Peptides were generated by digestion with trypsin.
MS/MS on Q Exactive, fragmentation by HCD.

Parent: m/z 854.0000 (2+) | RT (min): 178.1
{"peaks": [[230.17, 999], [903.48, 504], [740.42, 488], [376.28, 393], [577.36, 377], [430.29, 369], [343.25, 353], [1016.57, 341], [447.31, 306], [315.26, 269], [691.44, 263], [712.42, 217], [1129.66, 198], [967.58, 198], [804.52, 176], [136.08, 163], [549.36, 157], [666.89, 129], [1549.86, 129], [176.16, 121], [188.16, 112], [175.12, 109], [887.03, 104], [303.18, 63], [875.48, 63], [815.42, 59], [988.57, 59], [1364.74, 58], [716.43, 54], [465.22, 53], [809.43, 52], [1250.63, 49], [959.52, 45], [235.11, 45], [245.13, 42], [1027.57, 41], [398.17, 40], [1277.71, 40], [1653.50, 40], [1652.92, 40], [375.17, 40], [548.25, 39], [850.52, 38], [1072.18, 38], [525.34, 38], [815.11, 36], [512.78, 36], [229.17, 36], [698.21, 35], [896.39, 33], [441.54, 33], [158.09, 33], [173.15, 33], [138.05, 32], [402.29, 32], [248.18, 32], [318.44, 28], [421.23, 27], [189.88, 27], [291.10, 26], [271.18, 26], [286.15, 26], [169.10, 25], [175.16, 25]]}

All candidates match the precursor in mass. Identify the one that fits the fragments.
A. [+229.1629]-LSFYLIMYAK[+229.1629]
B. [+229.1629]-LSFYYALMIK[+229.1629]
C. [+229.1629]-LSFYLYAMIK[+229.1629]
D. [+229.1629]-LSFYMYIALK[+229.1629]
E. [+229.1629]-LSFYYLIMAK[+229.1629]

E, namely [+229.1629]-LSFYYLIMAK[+229.1629]. b and y ions matched: 9 for A, 10 for B, 10 for C, 8 for D and 14 for E.

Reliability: 0.99
Ions assigned: 136.08 = imm. Y, 230.17 = tag ion, 235.11 = int SF, 245.13 = int IM, 315.26 = a1, 343.25 = b1, 376.28 = y1, 398.17 = int SFY, 402.29 = a2, 430.29 = b2, 447.31 = y2, 549.36 = a3, 577.36 = b3, 691.44 = y4, 712.42 = a4, 740.42 = b4, 804.52 = y5, 875.48 = a5, 903.48 = b5, 967.58 = y6, 988.57 = a6, 1016.57 = b6, 1129.66 = b7, 1277.71 = y8, 1364.74 = y9